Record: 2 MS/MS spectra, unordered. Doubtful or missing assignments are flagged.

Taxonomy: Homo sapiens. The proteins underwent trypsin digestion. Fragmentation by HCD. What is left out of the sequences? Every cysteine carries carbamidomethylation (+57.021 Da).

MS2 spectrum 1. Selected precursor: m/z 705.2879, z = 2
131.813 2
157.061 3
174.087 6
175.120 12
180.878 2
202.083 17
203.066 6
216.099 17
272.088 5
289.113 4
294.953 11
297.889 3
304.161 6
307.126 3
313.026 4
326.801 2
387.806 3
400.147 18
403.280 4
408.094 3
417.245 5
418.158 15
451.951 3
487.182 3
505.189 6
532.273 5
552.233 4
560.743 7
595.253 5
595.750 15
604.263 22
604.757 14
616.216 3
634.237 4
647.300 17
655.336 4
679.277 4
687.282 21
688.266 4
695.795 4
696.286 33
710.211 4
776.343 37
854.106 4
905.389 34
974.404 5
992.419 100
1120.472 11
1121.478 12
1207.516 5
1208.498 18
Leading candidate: N(deam)SSQSEEDDIER
Match confidence: high, 95%
Close rivals: n/a
Measured neutral mass: 1408.561 Da
Fragment ions: {"y1": 175.120, "y2": 304.161, "y3": 417.245, "y4": 532.273, "y5": 647.300, "y6": 776.343, "y7": 905.389, "y8": 992.419, "y9": 1120.472, "y9^2": 560.743, "y10": 1207.516, "y10^2": 604.263, "b2": 203.066, "b4": 418.158, "b5": 505.189, "b6": 634.237, "y8-18": 974.404, "y9-17^2": 552.233, "y10-18^2": 595.253, "y10-17^2": 595.750, "b3-18": 272.088, "b4-18": 400.147, "b5-18": 487.182, "b6-18": 616.216, "prec-18^2": 696.286, "int. SQ": 216.099, "y9 isotope": 1121.478}

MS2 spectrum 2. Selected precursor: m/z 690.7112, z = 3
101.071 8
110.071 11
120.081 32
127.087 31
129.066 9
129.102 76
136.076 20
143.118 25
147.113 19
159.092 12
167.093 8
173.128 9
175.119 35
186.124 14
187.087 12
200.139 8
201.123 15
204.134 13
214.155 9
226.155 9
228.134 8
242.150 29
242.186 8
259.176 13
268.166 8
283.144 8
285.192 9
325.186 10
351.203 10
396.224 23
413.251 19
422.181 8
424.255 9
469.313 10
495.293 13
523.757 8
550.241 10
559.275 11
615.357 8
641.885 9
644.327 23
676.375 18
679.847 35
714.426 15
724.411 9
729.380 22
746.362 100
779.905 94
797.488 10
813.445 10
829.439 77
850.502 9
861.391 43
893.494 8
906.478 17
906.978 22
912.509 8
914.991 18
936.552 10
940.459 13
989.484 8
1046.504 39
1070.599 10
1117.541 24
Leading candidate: AGIK(carb)VTVAGLAGKDPVQCSR
Match confidence: moderate, 70%
Close rivals: (carb)-AGIKVTVAGLAGKDPVQCSR (very low, 30%)
Localization is not certain.
Measured neutral mass: 2069.112 Da
Fragment ions (best match): {"y1": 175.119, "y3": 422.181, "y4": 550.241, "y6": 746.362, "y7": 861.391, "y8": 989.484, "y9": 1046.504, "y9^2": 523.757, "y10": 1117.541, "y10^2": 559.275, "y12^2": 644.327, "y13^2": 679.847, "y14^2": 729.380, "y15^2": 779.905, "y16^2": 829.439, "y17^2": 914.991, "b2": 129.066, "b3": 242.150, "b4": 413.251, "y17-17^2": 906.478, "b4-17": 396.224, "b5-17": 495.293, "b10-17": 936.552, "a2": 101.071, "a3": 214.155, "int. VT-28": 173.128, "int. GK": 186.124, "int. VQ-28": 200.139, "int. VT": 201.123, "int. VQ": 228.134, "int. IK(carb)": 285.192, "int. PVQ": 325.186, "y17-17^2 isotope": 906.978}